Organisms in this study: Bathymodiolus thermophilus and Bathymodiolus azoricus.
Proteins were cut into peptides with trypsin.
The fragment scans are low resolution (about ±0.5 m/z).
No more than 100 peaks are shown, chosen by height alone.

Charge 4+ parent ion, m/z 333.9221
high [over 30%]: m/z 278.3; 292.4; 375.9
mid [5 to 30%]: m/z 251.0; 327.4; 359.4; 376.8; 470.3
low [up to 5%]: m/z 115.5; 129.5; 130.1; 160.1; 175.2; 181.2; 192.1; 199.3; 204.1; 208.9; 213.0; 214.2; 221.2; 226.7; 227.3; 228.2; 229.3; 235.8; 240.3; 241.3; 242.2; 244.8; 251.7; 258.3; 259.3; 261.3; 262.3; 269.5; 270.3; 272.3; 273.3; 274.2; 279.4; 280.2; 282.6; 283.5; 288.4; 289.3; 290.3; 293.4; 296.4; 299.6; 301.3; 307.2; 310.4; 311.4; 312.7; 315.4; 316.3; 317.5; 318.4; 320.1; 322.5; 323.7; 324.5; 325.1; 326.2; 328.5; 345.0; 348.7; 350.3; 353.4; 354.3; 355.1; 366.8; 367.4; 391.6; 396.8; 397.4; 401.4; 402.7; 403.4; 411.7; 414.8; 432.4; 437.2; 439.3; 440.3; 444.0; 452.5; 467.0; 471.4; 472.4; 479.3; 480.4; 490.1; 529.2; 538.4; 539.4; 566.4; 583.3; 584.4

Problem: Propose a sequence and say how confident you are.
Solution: TRPDLPDHEPR
P(correct): 99%

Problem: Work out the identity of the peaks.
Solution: b4(2+) 235.8 | y6(3+) 251.0 | b2 258.3 | y2 272.3 | b5(2+) 292.4 | y9(3+) 359.4 | y6-H2O(2+) 366.8 | y6(2+) 375.9 | y7(2+) 432.4 | b4 470.3 | b4 iso1 471.4 | b5 583.3 | b5 iso1 584.4

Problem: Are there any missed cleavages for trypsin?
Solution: Missed cleavages: none.